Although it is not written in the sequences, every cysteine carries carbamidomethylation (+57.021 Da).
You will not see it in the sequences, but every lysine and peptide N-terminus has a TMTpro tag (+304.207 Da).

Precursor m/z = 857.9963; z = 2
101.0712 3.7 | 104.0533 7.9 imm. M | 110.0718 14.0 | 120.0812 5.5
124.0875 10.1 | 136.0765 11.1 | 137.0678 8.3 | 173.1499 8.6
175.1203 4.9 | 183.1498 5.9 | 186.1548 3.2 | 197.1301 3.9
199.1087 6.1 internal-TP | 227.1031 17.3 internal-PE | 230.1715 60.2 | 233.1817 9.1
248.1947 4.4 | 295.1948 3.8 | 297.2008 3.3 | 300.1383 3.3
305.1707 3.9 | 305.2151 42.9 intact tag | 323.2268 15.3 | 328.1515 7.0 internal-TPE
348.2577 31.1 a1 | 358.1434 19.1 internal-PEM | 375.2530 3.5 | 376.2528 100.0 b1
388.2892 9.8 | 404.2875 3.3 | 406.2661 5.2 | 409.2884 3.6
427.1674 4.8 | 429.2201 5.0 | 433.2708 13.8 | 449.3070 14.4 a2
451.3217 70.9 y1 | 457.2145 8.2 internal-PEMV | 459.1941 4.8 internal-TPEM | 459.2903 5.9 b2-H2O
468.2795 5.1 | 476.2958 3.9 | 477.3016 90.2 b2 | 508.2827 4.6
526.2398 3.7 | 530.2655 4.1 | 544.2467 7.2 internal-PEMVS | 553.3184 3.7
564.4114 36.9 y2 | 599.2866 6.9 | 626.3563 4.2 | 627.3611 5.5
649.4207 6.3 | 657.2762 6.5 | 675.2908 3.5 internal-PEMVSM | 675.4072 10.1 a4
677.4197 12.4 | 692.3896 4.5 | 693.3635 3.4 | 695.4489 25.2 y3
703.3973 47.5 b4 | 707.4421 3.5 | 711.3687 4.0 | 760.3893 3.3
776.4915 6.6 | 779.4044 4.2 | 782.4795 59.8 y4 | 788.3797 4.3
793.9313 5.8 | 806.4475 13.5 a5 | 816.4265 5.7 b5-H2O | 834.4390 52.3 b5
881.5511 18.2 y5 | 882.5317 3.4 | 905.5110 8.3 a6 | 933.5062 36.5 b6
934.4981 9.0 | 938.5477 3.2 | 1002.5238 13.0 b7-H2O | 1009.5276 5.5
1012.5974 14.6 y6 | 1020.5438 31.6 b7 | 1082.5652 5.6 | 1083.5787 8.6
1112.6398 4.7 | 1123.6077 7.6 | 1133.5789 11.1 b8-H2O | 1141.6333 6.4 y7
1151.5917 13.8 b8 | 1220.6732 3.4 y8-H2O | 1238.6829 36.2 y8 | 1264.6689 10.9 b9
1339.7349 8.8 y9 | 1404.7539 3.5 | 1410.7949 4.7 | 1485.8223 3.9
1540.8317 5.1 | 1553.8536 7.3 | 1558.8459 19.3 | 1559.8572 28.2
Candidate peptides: {"ATPEMVSMLK": 0.99}
Modified residues: only the fixed ones | Elemental formula: C63[13C]14H133N13[15N]4O21S2 | Share of listed intensity explained: 66% | Bond coverage: 9 of 9 | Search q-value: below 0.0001 | Protein: Glutaryl-CoA dehydrogenase, mitochondrial (Gcdh, Q60759) | Location: 362-371

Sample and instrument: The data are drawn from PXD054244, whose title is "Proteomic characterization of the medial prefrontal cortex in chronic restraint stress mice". Sample: Mus musculus. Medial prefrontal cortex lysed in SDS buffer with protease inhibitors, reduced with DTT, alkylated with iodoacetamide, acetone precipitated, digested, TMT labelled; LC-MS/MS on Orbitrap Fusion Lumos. Experimental condition: material: medial prefrontal cortex. The peptides result from digestion with trypsin. The experiment used Orbitrap Fusion Lumos as its mass spectrometer.